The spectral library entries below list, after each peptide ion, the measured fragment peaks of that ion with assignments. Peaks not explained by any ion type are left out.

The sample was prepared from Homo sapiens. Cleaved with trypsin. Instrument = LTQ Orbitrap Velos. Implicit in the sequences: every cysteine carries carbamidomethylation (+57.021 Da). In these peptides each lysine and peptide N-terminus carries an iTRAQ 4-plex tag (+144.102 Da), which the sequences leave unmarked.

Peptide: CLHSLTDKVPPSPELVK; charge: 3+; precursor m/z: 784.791
	185.095/0.049 [internal-PS]
	227.105/0.041 [internal-PE]
	277.149/0.080 [a1]
	282.149/0.073 [internal-PPS]
	291.219/0.320 [y1]
	305.144/0.111 [b1]
	365.239/0.073 [y5²⁺]
	390.288/0.162 [y2]
	418.230/0.146 [b2]
	457.283/0.088 [y7²⁺]
	503.374/0.182 [y3]
	505.810/0.931 [y8²⁺]
	508.246/0.083 [internal-PPSPE]
	527.295/0.122 [a3]
	555.291/0.168 [b3]
	588.356/0.040 [internal-TDKV]
	613.341/0.081 [b8-H2O²⁺]
	621.337/0.130 [internal-PPSPEL]
	622.347/1.000 [b8²⁺]
	624.307/0.054 [b4-H2O]
	632.423/0.037 [y4]
	642.323/0.085 [b4]
	662.877/0.052 [b9-H2O²⁺]
	671.882/0.623 [b9²⁺]
	691.447/0.065 [y10²⁺]
	720.404/0.203 [b10²⁺]
	729.472/0.393 [y5]
	737.397/0.049 [b5-H2O]
	755.410/0.048 [b5]
	816.505/0.167 [y6]
	899.547/0.054 [y14²⁺]
	913.560/0.218 [y7]
	971.486/0.223 [b7]
	1010.612/0.599 [y8]
	1243.689/0.080 [b8]
	1342.757/0.102 [b9]
P(correct): 0.90

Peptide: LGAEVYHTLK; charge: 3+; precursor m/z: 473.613
	110.071/0.728 [H immonium]
	136.076/0.402 [Y immonium]
	145.107/0.234 [intact tag]
	258.192/0.067 [b1]
	291.215/1.000 [y1]
	312.701/0.058 [y4-H2O²⁺]
	386.251/0.048 [b3]
	404.298/0.151 [y2]
	467.606/0.086 [precursor-H2O³⁺]
	505.346/0.169 [y3]
	515.294/0.269 [b4]
	586.365/0.050 [a5]
	614.363/0.254 [b5]
	777.419/0.073 [b6]
P(correct): 0.99

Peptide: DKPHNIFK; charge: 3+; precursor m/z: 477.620
	110.071/0.324 [H immonium]
	207.125/0.084 [internal-PH-CO]
	235.120/0.097 [internal-PH]
	252.110/0.052 [internal-HN]
	260.138/0.403 [b1]
	266.671/0.160 [b2²⁺]
	291.216/0.679 [y1]
	349.163/0.039 [internal-PHN]
	370.261/0.185 [internal-KP]
	383.728/0.419 [b4²⁺]
	401.740/0.110 [y5²⁺]
	402.244/0.110 [y5²⁺ iso1]
	438.285/1.000 [y2]
	440.750/0.997 [b5²⁺]
	450.266/0.059 [y6²⁺]
	471.618/0.082 [precursor-H2O³⁺]
	471.948/0.341 [precursor-NH3³⁺]
	497.292/0.155 [b6²⁺]
	532.336/0.144 [b2]
	551.369/0.437 [y3]
	577.854/0.049 [y7-NH3²⁺]
	586.366/0.238 [y7²⁺]
	621.362/0.059 [internal-KPHN]
	648.386/0.093 [y4-NH3]
	665.413/0.470 [y4]
	738.459/0.041 [a4]
	766.452/0.059 [b4]
	802.472/0.114 [y5]
	899.526/0.090 [y6]
P(correct): 0.99